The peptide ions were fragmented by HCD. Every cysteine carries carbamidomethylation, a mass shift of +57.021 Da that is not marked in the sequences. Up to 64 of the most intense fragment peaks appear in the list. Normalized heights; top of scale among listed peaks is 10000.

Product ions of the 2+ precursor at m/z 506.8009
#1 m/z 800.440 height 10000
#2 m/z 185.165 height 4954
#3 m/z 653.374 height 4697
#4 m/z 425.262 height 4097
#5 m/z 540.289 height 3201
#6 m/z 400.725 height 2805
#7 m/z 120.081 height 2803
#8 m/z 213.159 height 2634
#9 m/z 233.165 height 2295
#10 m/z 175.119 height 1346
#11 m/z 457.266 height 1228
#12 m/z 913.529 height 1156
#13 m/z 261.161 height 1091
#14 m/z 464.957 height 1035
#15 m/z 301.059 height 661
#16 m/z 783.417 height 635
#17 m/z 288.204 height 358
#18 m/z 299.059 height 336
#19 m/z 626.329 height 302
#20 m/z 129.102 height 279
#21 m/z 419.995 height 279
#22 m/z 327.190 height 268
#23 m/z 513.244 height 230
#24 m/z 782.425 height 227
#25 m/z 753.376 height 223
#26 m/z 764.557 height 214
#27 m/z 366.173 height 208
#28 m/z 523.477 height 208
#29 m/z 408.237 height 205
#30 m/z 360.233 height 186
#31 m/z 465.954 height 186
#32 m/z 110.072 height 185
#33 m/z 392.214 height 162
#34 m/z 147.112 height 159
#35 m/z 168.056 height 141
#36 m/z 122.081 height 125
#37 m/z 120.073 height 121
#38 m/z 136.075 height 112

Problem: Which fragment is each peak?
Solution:
y1 +R: 175.119
y2 +I: 288.204
y3 +H: 425.262
y4 +D: 540.289
y5 +L: 653.374
y5(2+): 327.190
y6 +F: 800.440
y6(2+): 400.725
y7 +L: 913.529
y7(2+): 457.266
b2 +VL: 213.159
y3-17: 408.237
y6-18: 782.425
y6-17: 783.417
y6-17(2+): 392.214
a2: 185.165
LF-28 internal: 233.165
LF internal: 261.161
FLDH internal: 513.244
immonium H: 110.072
immonium F: 120.081

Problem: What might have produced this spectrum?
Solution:
- VLFLDHIR | 99%

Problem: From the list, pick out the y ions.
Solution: y1, y2, y3, y4, y5, y6 and y7.

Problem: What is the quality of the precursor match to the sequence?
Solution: Theoretical m/z 506.8006; mass error +0.7 ppm.

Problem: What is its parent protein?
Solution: Protein phosphatase 1 regulatory subunit 27 (PPP1R27, Q86WC6), residues 32 to 39.